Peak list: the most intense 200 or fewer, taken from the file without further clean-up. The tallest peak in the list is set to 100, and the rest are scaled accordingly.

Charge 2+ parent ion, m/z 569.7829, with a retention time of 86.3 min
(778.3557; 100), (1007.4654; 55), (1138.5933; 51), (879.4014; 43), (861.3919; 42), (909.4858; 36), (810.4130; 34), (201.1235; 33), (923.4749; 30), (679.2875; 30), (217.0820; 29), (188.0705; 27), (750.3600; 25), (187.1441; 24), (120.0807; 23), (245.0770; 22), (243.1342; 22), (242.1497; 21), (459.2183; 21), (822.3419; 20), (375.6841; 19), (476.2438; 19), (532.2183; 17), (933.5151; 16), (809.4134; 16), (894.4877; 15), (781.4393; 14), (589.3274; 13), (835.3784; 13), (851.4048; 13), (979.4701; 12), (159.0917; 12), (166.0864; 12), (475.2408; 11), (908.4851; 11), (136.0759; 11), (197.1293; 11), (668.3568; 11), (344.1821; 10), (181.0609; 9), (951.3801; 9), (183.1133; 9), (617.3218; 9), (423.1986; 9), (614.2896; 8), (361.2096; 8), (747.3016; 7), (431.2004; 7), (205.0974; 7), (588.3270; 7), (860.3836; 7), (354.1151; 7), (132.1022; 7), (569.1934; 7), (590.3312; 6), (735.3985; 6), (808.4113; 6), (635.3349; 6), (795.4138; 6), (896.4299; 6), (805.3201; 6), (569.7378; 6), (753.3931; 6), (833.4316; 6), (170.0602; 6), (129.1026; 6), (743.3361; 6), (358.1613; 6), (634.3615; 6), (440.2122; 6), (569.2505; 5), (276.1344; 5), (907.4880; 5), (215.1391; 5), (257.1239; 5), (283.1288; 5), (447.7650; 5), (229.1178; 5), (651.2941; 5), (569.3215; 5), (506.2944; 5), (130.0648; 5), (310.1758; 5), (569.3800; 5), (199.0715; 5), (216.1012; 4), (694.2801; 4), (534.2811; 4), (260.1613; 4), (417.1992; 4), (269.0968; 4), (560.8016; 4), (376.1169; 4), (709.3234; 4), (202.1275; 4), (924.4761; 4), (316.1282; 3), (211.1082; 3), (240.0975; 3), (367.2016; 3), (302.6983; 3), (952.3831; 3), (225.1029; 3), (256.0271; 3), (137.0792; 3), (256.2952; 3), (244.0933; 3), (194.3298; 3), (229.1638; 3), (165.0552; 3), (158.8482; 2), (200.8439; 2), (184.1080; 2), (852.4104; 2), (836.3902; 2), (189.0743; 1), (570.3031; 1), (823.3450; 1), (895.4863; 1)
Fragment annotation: y1 +I (132.10), y2 +Q (260.16), y3 +T (361.21), y7 (894.49), b2 +DE (245.08), b3 +M (376.12), b4 +R (532.22), b5 +F (679.29), b6 +V (778.36), b7 +T (879.40), b8 +Q (1007.47), y2-H2O (242.15), y2-NH3 (243.13), y3-NH3 (344.18), b7-H2O (861.39), b7-H2O(2+) (431.20), a2 (217.08), a5 (651.29), a6 (750.36), a7 (851.40), a8 (979.47), immonium F (120.08), a7 M+1 (852.41), y7 M+1 (895.49)
Ranking:
1) DEMRFVTQI, probability 99%
PTMs: none; Theoretical neutral mass: 1137.5488 Da; Precursor mass error: +2.1 ppm; Cleavages seen: 7 of 8; Source protein: Protein Jumonji (JARID2, Q92833); Residues: 603-611; Species: Homo sapiens; Measured neutral mass: 1137.551 Da

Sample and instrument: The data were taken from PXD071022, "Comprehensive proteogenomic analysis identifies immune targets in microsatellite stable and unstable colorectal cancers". Taxonomy: Homo sapiens. Recorded for this sample: material: primary tumor tissue (large intestine); clinical group: colorectal adenocarcinoma; extract: HLA class I peptides (W6/32 immunoprecipitation). Protease digestion: not performed. MS instrument: Orbitrap Ascend.